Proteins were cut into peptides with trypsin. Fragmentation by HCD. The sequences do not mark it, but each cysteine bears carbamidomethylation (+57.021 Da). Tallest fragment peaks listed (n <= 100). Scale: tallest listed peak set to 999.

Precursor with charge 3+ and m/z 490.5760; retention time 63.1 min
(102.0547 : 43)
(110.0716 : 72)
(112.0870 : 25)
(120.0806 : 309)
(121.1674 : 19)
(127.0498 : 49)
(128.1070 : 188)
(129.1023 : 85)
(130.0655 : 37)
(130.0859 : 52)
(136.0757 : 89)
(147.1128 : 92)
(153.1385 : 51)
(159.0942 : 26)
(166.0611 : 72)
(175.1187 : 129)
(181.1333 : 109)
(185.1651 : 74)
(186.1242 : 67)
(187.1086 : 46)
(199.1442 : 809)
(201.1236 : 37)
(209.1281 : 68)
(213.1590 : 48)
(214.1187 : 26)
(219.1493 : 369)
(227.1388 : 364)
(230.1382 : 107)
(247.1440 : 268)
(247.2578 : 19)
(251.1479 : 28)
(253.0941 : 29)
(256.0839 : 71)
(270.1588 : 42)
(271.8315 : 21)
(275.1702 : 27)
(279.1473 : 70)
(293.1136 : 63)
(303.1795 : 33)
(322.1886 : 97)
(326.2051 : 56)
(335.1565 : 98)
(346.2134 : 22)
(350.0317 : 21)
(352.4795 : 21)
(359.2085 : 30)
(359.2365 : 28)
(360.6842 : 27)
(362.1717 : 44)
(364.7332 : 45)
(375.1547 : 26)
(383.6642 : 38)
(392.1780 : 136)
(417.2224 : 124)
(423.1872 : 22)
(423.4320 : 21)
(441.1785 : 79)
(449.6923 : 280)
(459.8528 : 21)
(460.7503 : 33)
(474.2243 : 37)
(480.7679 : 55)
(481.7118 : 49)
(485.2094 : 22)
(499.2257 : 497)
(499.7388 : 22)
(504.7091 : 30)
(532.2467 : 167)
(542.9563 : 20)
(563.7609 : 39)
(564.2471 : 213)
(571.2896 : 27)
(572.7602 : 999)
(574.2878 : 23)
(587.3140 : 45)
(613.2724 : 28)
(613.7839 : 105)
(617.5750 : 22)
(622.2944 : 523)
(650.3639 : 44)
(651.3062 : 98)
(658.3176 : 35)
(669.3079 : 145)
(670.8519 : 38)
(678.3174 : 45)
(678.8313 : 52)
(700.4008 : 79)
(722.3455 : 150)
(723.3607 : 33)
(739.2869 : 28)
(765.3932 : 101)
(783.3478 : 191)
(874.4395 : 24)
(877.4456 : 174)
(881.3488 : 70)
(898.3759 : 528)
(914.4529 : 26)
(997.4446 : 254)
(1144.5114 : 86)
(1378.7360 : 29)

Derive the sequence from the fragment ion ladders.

At charge 3+, a precursor m/z of 490.5760 gives a neutral mass of 1468.706 Da.

y ladder from the C-terminus, baseline water + proton = 19.018:
y1 175.1187: +156.1009 = R
y2 303.1795: +128.0608 = Q
y3 417.2224: +114.0429 = N
y4 532.2467: +115.0243 = D
y5 669.3079: +137.0612 = H
y6 783.3478: +114.0399 = N
y7 898.3759: +115.0281 = D
y8 997.4446: +99.0687 = V
y9 1144.5114: +147.0668 = F
Difference between MH+ and the last y ion: 325.20 = a gap, left open

b series from the N-terminal end, starting value H+ (1.007):
b? 227.1388: +226.1315 = a gap, left open
b? 326.2051: +99.0663 = V

Partial sequence: <gap 226.1315>VFVDNHDNQR.

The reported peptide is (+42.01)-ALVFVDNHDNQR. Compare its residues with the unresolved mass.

226.1315: (+42.01)-AL, 226.132 by calculation
Whole peptide: calculated 1468.706 Da, measured 1468.706.

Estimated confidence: 0.99
Explained peaks: y1 +R 175.12 | y2 +Q 303.18 | y3 +N 417.22 | y4 +D 532.25 | y5 +H 669.31 | y5²⁺ 335.16 | y6 +N 783.35 | y6²⁺ 392.18 | y7 +D 898.38 | y7²⁺ 449.69 | y8 +V 997.44 | y8²⁺ 499.23 | y9 +F 1144.51 | y9²⁺ 572.76 | y10²⁺ +V 622.29 | y11²⁺ +L 678.83 | b2 +(+42.01)-AL 227.14 | b3 +V 326.21 | y6-NH3²⁺ 383.66 | y7-NH3 881.35 | y7-NH3²⁺ 441.18 | y9-NH3²⁺ 564.25 | y10-NH3²⁺ 613.78 | b2-H2O 209.13 | a2 199.14 | internal-LV-CO 185.17 | internal-LV 213.16 | internal-VF-CO 219.15 | internal-VF 247.14 | internal-HD 253.09 | internal-VFV 346.21 | internal-FVD 362.17 | imm(H) 110.07 | imm(R-NH3) 112.09 | imm(F) 120.08